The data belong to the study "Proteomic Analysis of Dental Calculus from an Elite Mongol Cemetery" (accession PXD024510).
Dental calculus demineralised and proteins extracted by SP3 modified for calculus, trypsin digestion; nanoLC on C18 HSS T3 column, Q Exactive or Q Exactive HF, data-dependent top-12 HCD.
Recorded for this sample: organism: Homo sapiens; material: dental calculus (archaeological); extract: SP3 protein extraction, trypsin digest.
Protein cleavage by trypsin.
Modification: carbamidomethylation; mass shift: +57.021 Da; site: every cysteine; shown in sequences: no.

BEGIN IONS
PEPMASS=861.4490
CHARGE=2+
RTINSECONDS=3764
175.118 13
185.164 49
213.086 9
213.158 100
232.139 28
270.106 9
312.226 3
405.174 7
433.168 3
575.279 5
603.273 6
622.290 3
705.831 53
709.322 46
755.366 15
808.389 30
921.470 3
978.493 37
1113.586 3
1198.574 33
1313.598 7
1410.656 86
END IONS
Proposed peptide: IVVPDGYGLVSFQDGR (0.99)
Molecular formula: C78H120N20O24 | Precursor error: +2.9 ppm | Bonds covered: 11 of 15 | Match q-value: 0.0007 | Stretches of unproven order: I1-V2, G6-Y7, F12-D14
Fragment matches:
213.158 b2
1410.656 y13
705.831 y13++
185.164 a2
709.322 y6
978.493 y9
1198.574 y11
808.389 y7
232.139 y2
755.366 y14++
175.118 y1
213.086 internal PD
270.106 internal PDG
1313.598 y12
603.273 internal PDGYGL
312.226 b3
921.470 y8
622.290 y5
433.168 internal PDGY